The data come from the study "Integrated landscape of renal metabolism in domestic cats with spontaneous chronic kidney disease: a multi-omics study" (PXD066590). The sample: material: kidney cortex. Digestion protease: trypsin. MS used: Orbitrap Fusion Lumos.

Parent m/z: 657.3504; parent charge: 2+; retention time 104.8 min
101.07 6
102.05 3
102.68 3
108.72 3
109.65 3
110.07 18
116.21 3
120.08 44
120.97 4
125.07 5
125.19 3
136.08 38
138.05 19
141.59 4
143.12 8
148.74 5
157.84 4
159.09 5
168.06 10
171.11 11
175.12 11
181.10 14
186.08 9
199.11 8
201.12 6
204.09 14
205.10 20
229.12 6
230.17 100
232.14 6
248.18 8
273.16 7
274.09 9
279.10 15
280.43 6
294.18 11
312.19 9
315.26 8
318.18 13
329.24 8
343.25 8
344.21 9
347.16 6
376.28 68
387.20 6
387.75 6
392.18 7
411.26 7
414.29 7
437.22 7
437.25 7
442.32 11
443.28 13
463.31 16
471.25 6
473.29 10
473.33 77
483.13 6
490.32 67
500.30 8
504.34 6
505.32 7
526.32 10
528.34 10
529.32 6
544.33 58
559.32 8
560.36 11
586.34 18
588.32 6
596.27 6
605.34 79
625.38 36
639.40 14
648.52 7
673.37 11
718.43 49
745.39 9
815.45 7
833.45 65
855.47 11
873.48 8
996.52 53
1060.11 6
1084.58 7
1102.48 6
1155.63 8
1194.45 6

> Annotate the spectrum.
376.28 y1 +K[TMT6plex], 490.32 y2 +N, 605.34 y3 +D, 718.43 y4 +I, 833.45 y5 +D, 996.52 y6 +Y, 205.10 b2 +FG, 318.18 b3 +I, 596.27 b5 +YD, 473.29 y2-17, 588.32 y3-17, 815.45 y5-18, 392.18 internal IYD, 120.08 imm F, 136.08 imm Y, 230.17 whole tag

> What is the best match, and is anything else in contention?
FGIYDIDNK[TMT6plex] [99%]

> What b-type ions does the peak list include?
b2, b3 and b5.